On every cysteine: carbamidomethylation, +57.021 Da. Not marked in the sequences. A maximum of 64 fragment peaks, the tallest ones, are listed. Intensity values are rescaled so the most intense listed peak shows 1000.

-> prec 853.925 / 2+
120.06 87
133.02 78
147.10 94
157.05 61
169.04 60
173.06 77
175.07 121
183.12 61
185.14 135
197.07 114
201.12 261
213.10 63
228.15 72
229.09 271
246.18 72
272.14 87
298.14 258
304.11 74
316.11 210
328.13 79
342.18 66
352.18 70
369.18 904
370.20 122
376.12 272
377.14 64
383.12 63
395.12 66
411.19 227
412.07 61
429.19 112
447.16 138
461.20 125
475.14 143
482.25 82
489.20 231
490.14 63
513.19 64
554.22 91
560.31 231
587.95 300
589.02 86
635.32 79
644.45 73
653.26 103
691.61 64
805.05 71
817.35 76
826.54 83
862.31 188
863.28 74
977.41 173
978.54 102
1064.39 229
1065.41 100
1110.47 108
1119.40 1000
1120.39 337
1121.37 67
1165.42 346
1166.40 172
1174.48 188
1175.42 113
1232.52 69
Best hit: DISLLTSDGCYLPPR
Estimated confidence: near certain
Next best: none found
Molecular formula: C74H119N19O25S
Share of listed intensity explained: 47%
Bond coverage: 11 of 14
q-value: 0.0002
From protein: Coilin (coil, A1Z7A8)
Taxon: Drosophila melanogaster
Observed mass: 1705.835 Da
Stretches of unproven order: D1-I2, G9-Y11
Ions assigned:
y1 +R	175.07
y2 +P	272.14
y3 +P	369.18
y4 +L	482.25
y7 +GCY	862.31
y8 +D	977.41
y8^2+	489.20
y9 +S	1064.39
y10 +T	1165.42
b2 +DI	229.09
b3 +S	316.11
b4 +L	429.19
y1-H2O	157.05
y3-NH3	352.18
b3-H2O	298.14
b4-H2O	411.19
a2	201.12
a8	817.35
y3 isotope	370.20
b4-H2O isotope	412.07
y7 isotope	863.28
y8 isotope	978.54
y9 isotope	1065.41
y10 isotope	1166.40

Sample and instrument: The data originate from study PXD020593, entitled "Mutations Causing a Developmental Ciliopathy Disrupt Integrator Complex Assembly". Species in the dataset: Drosophila melanogaster and Homo sapiens. The digestion used trypsin. Data acquired on Orbitrap Fusion. Fragment masses are of low resolution, good to about 0.5 m/z.